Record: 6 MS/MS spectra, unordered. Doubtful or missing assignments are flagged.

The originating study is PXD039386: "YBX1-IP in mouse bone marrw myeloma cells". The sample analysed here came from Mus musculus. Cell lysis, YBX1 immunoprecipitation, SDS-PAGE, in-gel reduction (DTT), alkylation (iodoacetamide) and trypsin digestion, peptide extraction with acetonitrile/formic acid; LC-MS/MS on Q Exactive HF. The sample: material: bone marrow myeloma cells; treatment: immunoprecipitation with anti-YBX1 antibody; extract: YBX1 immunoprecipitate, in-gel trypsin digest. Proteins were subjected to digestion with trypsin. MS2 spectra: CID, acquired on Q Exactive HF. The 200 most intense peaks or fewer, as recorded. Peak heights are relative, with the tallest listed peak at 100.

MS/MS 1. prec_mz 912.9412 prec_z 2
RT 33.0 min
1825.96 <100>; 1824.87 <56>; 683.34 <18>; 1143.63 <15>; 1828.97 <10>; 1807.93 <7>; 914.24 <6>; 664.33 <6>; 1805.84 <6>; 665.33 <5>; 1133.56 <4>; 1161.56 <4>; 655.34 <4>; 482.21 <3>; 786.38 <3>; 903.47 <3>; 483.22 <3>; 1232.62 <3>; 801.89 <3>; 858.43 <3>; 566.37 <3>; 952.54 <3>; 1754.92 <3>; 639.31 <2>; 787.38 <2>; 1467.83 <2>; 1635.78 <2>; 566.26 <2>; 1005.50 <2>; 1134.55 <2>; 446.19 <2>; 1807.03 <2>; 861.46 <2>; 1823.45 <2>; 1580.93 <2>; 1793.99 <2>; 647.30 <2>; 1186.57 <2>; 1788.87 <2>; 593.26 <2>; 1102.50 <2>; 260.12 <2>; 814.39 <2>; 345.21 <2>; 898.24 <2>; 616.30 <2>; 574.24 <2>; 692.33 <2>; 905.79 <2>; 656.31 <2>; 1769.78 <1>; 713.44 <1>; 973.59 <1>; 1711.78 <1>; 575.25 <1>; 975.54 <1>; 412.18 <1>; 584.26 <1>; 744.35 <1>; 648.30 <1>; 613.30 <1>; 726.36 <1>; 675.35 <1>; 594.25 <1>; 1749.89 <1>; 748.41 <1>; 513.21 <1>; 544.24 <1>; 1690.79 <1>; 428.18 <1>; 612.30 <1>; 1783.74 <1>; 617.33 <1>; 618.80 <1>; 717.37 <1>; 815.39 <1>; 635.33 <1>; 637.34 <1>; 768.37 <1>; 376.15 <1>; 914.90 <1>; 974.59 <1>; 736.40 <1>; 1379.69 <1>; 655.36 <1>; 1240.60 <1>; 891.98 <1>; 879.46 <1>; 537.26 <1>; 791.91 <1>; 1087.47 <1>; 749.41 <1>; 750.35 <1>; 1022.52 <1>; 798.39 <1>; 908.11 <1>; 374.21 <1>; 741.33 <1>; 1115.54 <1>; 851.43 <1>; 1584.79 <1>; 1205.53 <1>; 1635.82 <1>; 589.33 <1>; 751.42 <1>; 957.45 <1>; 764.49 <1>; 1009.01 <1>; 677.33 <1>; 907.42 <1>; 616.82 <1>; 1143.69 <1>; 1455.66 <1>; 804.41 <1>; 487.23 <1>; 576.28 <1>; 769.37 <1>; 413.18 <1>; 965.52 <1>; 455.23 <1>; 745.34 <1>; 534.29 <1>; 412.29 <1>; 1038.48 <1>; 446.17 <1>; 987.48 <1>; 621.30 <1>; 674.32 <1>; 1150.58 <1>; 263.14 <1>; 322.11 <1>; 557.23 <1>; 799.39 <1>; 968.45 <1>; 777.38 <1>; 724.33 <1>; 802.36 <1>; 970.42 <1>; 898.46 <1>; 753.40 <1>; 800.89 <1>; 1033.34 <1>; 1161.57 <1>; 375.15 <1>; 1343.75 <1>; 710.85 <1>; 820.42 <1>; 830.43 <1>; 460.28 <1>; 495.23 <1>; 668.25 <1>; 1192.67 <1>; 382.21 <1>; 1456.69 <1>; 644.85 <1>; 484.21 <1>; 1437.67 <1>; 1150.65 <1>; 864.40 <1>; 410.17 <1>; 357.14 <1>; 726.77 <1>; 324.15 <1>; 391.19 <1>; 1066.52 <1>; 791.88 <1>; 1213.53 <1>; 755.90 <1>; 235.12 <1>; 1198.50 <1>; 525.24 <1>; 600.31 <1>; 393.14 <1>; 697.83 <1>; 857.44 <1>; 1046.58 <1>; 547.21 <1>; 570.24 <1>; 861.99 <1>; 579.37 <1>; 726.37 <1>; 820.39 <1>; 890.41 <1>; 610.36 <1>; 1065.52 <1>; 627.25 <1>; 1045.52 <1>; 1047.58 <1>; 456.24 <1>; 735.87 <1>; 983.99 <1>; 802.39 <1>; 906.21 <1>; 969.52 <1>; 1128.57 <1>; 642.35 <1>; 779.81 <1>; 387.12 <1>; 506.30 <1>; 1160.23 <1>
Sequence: unidentified

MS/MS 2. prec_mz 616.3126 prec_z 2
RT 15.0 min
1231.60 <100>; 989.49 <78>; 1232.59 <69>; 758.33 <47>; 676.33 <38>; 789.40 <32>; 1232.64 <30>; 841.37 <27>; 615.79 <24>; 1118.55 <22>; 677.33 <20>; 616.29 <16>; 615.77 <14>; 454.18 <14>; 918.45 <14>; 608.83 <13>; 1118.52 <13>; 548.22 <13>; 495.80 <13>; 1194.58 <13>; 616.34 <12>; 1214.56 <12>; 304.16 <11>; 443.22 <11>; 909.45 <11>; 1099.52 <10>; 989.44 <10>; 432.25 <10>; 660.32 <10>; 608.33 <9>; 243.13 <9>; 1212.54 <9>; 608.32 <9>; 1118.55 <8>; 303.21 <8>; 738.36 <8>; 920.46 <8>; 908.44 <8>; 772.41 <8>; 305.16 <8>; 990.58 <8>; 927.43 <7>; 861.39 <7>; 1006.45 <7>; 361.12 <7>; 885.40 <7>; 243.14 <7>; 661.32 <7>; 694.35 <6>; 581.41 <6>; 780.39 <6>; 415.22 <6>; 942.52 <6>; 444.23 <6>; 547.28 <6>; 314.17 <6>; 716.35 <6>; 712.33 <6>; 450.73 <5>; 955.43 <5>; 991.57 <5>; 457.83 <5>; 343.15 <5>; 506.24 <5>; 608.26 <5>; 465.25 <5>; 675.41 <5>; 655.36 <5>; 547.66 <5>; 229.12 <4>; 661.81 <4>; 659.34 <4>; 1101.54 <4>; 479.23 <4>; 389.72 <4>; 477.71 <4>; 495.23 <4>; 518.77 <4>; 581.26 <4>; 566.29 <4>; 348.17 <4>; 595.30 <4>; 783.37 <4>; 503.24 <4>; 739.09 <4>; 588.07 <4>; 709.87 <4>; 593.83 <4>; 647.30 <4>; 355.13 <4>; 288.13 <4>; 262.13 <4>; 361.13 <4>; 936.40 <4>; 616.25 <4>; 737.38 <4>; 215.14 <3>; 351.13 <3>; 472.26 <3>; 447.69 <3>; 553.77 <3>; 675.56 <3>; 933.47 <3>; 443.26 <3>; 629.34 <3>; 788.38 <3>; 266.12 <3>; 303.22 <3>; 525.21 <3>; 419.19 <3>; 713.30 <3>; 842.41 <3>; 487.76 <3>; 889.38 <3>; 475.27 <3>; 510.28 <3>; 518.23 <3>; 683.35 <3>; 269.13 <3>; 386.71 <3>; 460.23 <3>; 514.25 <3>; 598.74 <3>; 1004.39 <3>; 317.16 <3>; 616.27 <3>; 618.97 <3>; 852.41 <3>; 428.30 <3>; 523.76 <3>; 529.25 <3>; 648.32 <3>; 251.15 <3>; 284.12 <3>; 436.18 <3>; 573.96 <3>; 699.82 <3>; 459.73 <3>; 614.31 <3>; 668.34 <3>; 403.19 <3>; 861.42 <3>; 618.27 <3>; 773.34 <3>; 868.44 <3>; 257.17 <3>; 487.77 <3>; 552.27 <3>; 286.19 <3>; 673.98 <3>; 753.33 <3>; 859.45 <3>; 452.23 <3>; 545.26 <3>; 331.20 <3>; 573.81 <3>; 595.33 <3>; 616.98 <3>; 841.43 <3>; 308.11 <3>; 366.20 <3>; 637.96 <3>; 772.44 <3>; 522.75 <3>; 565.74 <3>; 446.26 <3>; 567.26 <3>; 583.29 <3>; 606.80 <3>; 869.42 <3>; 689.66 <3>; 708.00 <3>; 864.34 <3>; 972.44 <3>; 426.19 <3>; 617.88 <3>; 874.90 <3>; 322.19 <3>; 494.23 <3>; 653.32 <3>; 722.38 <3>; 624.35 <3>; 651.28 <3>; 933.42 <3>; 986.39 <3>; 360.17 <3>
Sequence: LEAELEDERK
Estimated confidence: 0.99
Monoisotopic mass: 1230.6092 Da
Precursor error: +1.2 ppm
Matched intensity: 20%
Specificity: one end was not made by the enzyme
Fragment ions: y2 +RK = 303.21, y3 +E = 432.25, y4 +D = 547.28, y5 +E = 676.33, y6 +L = 789.40, y7 +E = 918.45, y7^2 = 459.73, y8 +A = 989.49, y9 +E = 1118.55, b2 +LE = 243.13, b3 +A = 314.17, b4 +E = 443.22, y2-NH3 = 286.19, y7-H2O^2 = 450.73, a2 = 215.14, a4 = 415.22, y7^2 isotope = 460.23, y5 isotope = 677.33

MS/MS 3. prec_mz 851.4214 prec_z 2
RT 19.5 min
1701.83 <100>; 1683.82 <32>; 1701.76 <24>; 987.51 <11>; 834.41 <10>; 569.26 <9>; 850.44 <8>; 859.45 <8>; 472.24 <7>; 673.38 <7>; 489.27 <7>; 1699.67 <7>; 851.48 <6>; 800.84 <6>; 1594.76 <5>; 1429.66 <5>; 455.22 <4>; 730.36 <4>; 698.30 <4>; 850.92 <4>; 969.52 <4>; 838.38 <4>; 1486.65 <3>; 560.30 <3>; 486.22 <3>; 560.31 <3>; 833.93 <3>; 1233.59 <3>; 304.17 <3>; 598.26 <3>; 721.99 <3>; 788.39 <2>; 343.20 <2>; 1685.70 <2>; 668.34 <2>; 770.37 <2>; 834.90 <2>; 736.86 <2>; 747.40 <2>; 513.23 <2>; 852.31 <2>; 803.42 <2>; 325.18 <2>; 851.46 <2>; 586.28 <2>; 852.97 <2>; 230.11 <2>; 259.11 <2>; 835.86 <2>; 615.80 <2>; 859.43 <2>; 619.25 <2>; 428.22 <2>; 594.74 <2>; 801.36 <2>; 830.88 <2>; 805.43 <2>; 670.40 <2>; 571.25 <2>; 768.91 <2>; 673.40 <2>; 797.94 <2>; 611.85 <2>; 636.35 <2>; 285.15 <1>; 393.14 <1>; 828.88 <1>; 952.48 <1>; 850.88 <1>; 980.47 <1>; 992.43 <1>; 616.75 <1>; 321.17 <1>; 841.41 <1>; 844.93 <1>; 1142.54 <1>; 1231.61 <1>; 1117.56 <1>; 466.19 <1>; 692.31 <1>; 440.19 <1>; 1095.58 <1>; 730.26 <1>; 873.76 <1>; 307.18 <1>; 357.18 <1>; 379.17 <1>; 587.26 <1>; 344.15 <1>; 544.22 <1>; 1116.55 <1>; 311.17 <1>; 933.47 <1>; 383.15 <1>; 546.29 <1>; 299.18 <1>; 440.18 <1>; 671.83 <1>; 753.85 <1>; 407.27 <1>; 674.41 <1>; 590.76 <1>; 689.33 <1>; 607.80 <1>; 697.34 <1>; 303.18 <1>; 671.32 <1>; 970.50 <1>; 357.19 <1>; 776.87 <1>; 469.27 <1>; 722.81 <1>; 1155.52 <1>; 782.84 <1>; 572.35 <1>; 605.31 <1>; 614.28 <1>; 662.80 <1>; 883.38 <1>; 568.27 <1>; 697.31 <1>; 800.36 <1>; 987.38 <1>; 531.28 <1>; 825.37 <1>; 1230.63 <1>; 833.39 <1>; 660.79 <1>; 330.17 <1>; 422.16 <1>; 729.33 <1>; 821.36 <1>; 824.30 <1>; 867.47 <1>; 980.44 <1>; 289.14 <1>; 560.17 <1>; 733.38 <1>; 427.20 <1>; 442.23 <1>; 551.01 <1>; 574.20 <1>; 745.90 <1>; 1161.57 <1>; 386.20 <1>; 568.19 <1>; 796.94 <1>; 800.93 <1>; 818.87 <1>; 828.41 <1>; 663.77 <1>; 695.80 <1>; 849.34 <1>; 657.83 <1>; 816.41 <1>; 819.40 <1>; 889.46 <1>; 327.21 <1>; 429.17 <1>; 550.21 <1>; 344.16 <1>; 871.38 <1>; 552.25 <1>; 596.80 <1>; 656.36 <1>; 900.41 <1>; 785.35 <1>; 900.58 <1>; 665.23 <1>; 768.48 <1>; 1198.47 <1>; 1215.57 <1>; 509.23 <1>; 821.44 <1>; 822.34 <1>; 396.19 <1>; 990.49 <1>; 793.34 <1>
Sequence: QTLENEQGELANEVK
Estimated confidence: 0.75
Close rivals: anything else (0.25)
Fragment ions: y4 = 489.27, y5 +A = 560.30, y6 +L = 673.38, y8 +GE = 859.45, y9 +Q = 987.51, y10 +E = 1116.55, y11^2 +N = 615.80, y13^2 +LE = 736.86, b2 +QT = 230.11, b3 +L = 343.20, b4 +E = 472.24, b5 +N = 586.28, b8 +EQG = 900.41, b10 +EL = 1142.54, y6-NH3 = 656.36, y9-NH3 = 970.50, y12-H2O^2 = 671.32, b3-H2O = 325.18, b4-NH3 = 455.22, b5-H2O = 568.27, b5-NH3 = 569.26, b6-H2O = 697.31, b6-NH3 = 698.30, b7-H2O = 825.37, b8-NH3 = 883.38, p = 1701.83, y10 isotope = 1117.56

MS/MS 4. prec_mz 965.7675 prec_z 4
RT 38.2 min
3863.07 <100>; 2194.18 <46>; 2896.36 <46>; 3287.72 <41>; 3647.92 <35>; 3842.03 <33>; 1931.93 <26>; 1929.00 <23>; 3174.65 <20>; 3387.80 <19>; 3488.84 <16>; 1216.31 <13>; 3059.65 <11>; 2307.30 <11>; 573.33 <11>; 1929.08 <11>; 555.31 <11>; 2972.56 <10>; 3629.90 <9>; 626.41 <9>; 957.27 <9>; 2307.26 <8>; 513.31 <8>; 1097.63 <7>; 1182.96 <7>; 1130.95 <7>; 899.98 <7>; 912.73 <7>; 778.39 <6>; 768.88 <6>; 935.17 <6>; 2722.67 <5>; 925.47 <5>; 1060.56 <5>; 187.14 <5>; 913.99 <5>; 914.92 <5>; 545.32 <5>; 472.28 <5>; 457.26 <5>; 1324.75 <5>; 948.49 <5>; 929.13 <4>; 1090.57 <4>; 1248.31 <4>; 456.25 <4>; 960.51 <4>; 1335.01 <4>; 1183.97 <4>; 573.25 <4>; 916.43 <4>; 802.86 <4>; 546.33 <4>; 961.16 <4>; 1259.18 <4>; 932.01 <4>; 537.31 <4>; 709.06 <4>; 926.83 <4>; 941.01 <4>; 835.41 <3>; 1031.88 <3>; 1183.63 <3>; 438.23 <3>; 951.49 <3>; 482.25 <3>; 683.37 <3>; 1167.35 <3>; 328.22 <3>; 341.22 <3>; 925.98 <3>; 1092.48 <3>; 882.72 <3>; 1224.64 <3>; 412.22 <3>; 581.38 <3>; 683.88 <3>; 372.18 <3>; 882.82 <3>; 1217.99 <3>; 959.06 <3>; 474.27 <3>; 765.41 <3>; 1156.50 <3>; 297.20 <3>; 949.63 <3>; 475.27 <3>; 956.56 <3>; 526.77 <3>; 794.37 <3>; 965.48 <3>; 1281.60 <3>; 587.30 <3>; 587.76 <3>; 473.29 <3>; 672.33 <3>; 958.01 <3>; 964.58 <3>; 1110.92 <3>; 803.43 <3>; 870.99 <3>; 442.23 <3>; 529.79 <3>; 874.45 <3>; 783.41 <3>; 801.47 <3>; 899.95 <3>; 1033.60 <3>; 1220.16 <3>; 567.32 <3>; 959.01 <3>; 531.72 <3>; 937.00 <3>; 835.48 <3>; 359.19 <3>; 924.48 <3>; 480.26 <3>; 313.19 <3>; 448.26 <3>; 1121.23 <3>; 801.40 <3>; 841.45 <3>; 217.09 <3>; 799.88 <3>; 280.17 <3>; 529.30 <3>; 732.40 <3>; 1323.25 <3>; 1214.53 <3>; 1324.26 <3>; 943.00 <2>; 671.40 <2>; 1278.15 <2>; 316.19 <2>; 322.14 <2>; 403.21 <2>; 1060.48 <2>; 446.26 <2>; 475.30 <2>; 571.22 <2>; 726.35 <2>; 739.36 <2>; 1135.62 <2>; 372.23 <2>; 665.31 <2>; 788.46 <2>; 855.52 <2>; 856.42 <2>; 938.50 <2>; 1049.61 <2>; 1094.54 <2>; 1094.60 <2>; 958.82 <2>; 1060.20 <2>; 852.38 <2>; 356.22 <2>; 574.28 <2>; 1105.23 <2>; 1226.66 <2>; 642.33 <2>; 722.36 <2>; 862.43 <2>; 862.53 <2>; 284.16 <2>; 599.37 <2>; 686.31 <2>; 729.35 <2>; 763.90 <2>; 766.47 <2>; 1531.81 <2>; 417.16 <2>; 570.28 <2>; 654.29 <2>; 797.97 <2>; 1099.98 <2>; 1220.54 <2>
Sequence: TLTGTVIDSGDGVTHVIPVAEGYVIGSC[+57.0215]IKH[+57.0215]IPIAGR
Estimated confidence: 0.25
Close rivals: TLTGTVIDSGDGVTHVIPVAEGYVIGSC[+57.0215]IK[+57.0215]HIPIAGR (0.10); anything else (0.65)
Same sequence; the site is what is uncertain.
Fragment ions for the first candidate: y5 = 513.31, y6 +I = 626.41, y12^2 = 683.37, y15^2 +YVI = 870.99, y20 = 2194.18, y21 +I = 2307.26, y28 = 2972.56, y29 +S = 3059.65, y30 +D = 3174.65, y31 +I = 3287.72, b3 +TLT = 316.19, b5 +GT = 474.27, b6 +V = 573.33, b19^2 = 932.01, b22^2 +AEG = 1060.56, b5-H2O = 456.25, b6-H2O = 555.31, b8-H2O = 783.41, a2 = 187.14, a5 = 446.26, internal TGTV = 359.19

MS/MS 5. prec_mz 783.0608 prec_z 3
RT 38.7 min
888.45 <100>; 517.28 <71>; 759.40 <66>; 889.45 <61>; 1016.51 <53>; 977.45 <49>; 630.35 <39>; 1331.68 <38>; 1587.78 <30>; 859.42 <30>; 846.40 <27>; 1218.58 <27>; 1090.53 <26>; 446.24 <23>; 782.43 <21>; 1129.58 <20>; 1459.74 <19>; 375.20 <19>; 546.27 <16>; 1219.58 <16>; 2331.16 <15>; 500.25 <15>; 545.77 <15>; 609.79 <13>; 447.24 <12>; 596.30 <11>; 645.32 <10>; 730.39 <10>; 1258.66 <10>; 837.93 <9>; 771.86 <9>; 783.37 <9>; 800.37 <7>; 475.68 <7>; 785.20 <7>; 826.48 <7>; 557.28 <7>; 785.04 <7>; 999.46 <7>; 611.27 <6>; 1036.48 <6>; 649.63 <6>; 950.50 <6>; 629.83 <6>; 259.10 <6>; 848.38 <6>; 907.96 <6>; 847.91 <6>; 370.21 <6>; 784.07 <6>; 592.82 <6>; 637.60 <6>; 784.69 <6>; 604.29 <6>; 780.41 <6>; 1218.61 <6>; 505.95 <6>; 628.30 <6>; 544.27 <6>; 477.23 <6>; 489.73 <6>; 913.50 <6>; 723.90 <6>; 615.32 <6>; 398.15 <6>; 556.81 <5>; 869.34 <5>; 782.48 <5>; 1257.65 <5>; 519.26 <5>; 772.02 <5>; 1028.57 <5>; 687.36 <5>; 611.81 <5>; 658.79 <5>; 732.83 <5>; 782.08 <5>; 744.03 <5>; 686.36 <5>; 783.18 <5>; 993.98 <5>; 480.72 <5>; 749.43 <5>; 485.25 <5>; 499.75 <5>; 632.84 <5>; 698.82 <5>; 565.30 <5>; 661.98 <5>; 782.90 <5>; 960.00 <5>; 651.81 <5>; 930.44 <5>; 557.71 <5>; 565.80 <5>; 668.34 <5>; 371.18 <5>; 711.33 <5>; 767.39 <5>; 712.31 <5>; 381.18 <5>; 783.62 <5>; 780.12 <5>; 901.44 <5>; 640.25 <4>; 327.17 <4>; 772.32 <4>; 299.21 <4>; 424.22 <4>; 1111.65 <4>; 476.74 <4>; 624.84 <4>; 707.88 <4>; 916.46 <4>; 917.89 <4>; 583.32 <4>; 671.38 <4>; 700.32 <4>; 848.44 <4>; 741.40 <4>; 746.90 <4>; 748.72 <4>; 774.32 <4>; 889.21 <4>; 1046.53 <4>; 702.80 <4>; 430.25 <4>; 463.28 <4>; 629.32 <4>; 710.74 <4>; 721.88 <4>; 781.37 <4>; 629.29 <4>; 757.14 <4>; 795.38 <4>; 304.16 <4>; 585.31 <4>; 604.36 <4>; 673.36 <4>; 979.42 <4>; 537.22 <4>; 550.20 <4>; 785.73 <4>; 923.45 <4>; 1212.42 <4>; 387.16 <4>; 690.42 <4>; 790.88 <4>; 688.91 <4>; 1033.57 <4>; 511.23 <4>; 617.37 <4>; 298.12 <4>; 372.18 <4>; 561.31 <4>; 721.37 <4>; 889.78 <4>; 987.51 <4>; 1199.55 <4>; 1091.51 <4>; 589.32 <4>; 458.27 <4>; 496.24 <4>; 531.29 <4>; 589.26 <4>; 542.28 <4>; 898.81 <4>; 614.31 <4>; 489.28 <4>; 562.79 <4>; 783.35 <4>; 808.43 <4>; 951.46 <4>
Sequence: LK[+57.0215]SMEAEMIQLQEELAAAER
Estimated confidence: 0.35
Close rivals: LKSMEAE[+57.0215]MIQLQEELAAAER (0.10); LKSM[+57.0215]EAEMIQLQEELAAAER (0.10); LKSME[+57.0215]AEMIQLQEELAAAER (0.10); anything else (0.35)
Same sequence; the site is what is uncertain.
Fragment ions for the first candidate: y3 +AER = 375.20, y4 +A = 446.24, y6 +LA = 630.35, y7 +E = 759.40, y8 +E = 888.45, y9 +Q = 1016.51, y10 +L = 1129.58, y10^2 = 565.30, y11 +Q = 1257.65, y11^2 = 629.32, b2 +LK[+57.0215] = 299.21, b4 +SM = 517.28, b7 +EAE = 846.40, b8 +M = 977.45, b9 +I = 1090.53, b9^2 = 545.77, b10 +Q = 1218.58, b10^2 = 609.79, b11 +L = 1331.68, b12 +Q = 1459.74, b14^2 +EE = 859.42, b16^2 +LA = 951.46, y7-H2O = 741.40, y9-NH3 = 999.46, y9-H2O^2 = 499.75, b4-NH3 = 500.25, b5-NH3 = 629.29, b6-NH3 = 700.32, b8-NH3^2 = 480.72, b12-H2O^2 = 721.37, a4 = 489.28, internal QLQ = 370.21, internal EEL = 372.18, b9^2 isotope = 546.27, y10^2 isotope = 565.80, y11^2 isotope = 629.83, b12-H2O^2 isotope = 721.88, y8 isotope = 889.45, b10 isotope = 1219.58

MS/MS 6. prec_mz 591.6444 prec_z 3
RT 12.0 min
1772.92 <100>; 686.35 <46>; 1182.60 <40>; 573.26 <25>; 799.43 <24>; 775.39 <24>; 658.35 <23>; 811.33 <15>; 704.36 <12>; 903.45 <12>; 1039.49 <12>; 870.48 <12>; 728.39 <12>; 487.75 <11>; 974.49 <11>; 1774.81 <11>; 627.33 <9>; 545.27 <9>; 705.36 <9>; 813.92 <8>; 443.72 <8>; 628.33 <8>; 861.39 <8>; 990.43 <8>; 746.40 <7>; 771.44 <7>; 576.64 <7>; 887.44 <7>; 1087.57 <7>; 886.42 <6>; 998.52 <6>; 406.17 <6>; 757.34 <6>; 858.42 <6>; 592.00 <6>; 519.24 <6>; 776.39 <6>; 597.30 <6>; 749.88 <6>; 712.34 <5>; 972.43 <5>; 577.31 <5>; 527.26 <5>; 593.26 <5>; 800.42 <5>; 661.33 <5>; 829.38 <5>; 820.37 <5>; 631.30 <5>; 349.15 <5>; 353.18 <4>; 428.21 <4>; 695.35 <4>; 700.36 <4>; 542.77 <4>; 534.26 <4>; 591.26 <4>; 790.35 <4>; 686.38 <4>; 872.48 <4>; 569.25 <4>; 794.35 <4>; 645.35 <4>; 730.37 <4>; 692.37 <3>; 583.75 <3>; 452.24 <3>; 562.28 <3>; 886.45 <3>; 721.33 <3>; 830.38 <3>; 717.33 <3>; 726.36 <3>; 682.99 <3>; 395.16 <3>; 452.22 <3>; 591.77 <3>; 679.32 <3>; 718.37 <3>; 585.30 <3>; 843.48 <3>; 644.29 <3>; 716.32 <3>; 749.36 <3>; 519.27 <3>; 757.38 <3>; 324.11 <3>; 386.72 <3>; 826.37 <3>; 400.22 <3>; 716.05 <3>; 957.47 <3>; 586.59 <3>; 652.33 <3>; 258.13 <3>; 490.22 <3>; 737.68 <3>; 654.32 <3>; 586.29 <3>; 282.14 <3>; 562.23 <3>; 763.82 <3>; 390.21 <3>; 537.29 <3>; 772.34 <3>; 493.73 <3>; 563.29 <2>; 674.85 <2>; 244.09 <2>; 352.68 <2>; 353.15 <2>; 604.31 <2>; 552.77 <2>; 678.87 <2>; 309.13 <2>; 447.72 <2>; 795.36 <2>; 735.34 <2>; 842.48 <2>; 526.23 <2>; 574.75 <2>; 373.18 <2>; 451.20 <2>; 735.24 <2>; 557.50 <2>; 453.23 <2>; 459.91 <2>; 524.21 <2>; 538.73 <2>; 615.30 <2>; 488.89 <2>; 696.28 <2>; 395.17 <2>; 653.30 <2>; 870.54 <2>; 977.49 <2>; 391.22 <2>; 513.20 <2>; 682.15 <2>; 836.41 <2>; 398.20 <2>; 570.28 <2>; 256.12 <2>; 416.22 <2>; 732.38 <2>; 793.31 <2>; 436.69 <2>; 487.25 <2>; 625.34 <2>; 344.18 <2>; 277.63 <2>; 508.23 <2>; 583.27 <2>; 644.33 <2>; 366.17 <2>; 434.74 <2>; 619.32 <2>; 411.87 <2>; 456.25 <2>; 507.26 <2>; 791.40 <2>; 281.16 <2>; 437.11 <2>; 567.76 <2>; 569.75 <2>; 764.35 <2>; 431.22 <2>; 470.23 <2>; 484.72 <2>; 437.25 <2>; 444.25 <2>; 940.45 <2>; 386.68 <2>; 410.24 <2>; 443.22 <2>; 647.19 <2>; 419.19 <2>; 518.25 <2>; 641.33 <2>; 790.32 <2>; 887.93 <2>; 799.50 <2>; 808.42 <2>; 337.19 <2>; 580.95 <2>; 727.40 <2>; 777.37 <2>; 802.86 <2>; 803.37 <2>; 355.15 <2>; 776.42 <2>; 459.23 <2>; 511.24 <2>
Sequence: ASREEILAQAK[+57.0215]ENEK
Estimated confidence: 0.75
Close rivals: anything else (0.25)
Fragment ions: y3 +NEK = 390.21, y4 +E = 519.24, y5 +K[+57.0215] = 704.36, y5^2 = 352.68, y6 +A = 775.39, y7 +Q = 903.45, y7^2 = 452.24, y8 +A = 974.49, y8^2 = 487.75, y9 +L = 1087.57, b5 = 573.26, b6 +I = 686.35, b7 +L = 799.43, b7^2 = 400.22, b8 +A = 870.48, b9 +Q = 998.52, b12^2 +AK[+57.0215]E = 692.37, b14^2 +NE = 813.92, y3-NH3 = 373.18, y6-H2O = 757.38, y7-NH3 = 886.42, y7-H2O^2 = 443.22, y7-NH3^2 = 443.72, y8-NH3 = 957.47, b7-H2O^2 = 391.22, b11-NH3^2 = 619.32, a5 = 545.27, a6 = 658.35, a7 = 771.44, a8 = 842.48, p = 1772.92, y5 isotope = 705.36, y6 isotope = 776.39